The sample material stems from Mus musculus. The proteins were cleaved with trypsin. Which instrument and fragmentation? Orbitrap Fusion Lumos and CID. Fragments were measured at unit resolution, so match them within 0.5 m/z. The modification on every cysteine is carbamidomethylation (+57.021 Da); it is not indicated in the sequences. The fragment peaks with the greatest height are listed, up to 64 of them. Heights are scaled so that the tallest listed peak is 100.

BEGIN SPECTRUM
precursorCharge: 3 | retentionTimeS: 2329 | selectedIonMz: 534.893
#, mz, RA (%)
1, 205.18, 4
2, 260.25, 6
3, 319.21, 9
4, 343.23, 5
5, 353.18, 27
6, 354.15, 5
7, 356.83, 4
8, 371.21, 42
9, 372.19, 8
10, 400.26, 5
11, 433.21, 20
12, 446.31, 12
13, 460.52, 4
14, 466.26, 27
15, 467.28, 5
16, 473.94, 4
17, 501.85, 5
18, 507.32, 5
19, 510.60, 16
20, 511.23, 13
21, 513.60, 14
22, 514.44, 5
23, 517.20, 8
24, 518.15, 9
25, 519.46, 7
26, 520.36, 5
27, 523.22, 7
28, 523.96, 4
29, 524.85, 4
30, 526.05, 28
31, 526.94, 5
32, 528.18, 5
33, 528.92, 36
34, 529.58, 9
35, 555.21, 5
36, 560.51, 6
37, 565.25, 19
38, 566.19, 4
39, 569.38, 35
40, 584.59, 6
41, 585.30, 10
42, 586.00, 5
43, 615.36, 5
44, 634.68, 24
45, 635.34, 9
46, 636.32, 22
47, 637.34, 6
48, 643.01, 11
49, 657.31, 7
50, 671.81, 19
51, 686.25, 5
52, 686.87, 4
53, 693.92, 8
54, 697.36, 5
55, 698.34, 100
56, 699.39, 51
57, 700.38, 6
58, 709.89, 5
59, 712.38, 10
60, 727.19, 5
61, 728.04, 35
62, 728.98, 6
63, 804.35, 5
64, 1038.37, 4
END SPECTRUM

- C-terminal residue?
  R = arginine.

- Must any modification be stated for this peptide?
  Yes, it has oxidation on M5 and oxidation on M8.

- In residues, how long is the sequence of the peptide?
  The peptide is 13 residues long.

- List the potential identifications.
  HENEM[+15.9949]FSM[+15.9949]VFSGR
Conf.: 98%
Close rivals: n/a

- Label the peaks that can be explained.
  319.21 y(3), 353.18 a(3), 356.83 y(6)++, 400.26 y(7)++, 446.31 b(7)++, 466.26 y(4), 467.28 y(4) isotope, 473.94 y(8)++, 528.92 prec-H2O+++, 565.25 y(5), 566.19 y(5) isotope, 569.38 b(9)++, 643.01 b(10)++, 657.31 b(5), 686.25 b(11)++, 712.38 y(6), 804.35 b(6), 1038.37 b(8)

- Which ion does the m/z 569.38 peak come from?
  m/z 569.38 is due to b(9)++, that is, the first 9 residues (HENEMFSMV), charge 2+.

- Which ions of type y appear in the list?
  y3, y4, y5, y6, y7 and y8.

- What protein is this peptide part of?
  V-type proton ATPase 116 kDa subunit a 1 (Atp6v0a1, Q9Z1G4), residues 442 to 454.

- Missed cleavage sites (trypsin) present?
  Missed cleavages: none.